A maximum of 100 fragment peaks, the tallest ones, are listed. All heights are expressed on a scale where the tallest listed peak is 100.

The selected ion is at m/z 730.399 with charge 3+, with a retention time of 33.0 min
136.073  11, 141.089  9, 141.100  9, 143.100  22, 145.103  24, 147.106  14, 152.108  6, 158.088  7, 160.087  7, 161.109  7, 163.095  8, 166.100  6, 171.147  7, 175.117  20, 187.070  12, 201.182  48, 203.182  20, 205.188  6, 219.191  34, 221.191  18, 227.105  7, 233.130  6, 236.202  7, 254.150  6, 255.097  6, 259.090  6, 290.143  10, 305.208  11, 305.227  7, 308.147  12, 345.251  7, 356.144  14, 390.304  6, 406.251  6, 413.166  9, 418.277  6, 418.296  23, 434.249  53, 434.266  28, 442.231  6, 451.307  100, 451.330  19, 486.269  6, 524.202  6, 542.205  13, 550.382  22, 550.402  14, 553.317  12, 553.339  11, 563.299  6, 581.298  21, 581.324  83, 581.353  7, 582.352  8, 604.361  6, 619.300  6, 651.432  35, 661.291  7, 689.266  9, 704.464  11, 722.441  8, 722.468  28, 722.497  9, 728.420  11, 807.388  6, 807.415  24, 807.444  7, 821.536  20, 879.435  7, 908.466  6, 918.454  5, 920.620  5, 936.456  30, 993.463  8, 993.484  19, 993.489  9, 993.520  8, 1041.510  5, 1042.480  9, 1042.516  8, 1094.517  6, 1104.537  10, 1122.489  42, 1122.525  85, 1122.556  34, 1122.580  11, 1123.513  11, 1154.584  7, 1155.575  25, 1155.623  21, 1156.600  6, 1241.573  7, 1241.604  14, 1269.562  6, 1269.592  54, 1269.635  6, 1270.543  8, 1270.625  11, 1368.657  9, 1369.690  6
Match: [iTRAQ8plex]-EFPEEGEFVVATVK[iTRAQ8plex] (firm, 99%)
Formula: C87[13C]14H157N21[15N]2O30; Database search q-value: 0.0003; Protein match: Translation initiation factor 2 subunit alpha (eif2a, A0A097QU48); Protein positions: 7-20; Neutral mass: 2188.175 Da
Peak identities:
550.38	y2
651.43	y3
722.47	y4
821.54	y5
434.25	b1
581.32	b2
807.42	b4
936.46	b5
993.48	b6
1122.53	b7
1269.59	b8
1368.66	b9
704.46	y4-H2O
918.45	b5-H2O
908.47	a5
356.14	int PEE
413.17	int PEEG
542.21	int PEEGE

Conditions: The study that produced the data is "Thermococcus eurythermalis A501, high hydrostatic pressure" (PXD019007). Sample: Thermococcus eurythermalis. Quantitative proteomics of the hyperthermophilic, piezophilic archaeon Thermococcus eurythermalis A501 under extreme stresses, here high hydrostatic pressure. Cells grown at 40 MPa (at 85°C and 95°C) were compared with the optimal condition (85°C, pH 7, 2.3% NaCl, 10 MPa), using quadruplicate cultures and 8-plex iTRAQ labelling. The sample: strain: A501; material: cells; medium: Thermococcales rich medium; genome: CP008887-CP008888. Digestion protease: trypsin. For these measurements the instrument was TripleTOF 5600.